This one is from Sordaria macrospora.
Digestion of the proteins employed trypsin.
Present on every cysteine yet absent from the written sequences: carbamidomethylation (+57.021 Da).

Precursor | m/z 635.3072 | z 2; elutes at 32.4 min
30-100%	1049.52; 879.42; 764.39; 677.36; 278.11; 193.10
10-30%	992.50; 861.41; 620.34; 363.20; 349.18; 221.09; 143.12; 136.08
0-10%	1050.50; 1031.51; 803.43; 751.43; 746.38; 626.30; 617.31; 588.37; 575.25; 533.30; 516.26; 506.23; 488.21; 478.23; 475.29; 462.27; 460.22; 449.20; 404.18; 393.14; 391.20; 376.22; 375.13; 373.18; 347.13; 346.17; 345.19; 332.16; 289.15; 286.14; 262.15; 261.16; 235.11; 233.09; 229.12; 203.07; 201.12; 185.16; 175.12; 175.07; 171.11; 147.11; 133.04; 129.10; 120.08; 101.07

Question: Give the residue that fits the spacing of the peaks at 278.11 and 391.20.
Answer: Subtraction gives 113.09, which matches the residue mass of leucine or isoleucine (L/I) (113.08).

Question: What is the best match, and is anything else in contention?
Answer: GYGLDSGSALSSR
Confidence: 0.99

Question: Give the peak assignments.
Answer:
mz,ion
175.12,y1 +R
262.15,y2 +S
349.18,y3 +S
462.27,y4 +L
533.30,y5 +A
620.34,y6 +S
677.36,y7 +G
764.39,y8 +S
879.42,y9 +D
992.50,y10 +L
1049.52,y11 +G
221.09,b2 +GY
278.11,b3 +G
391.20,b4 +L
506.23,b5 +D
332.16,y3-17
746.38,y8-18
861.41,y9-18
1031.51,y11-18
516.26,y11-18^2
488.21,b5-18
575.25,b6-18
193.10,a2
363.20,a4
478.23,a5
626.30,parent-18^2
143.12,int. GL-28
171.11,int. GL
175.07,int. SS
201.12,int. LS
203.07,int. DS
229.12,int. LD
286.14,int. GLD
449.20,int. YGLD
136.08,imm. Y
Likely interfering peptide: QPPTQQGACGQYIVASAK (3+, m/z 635.32): y1 147.11, y4 376.22, y5 475.29, y6 588.37, y7 751.43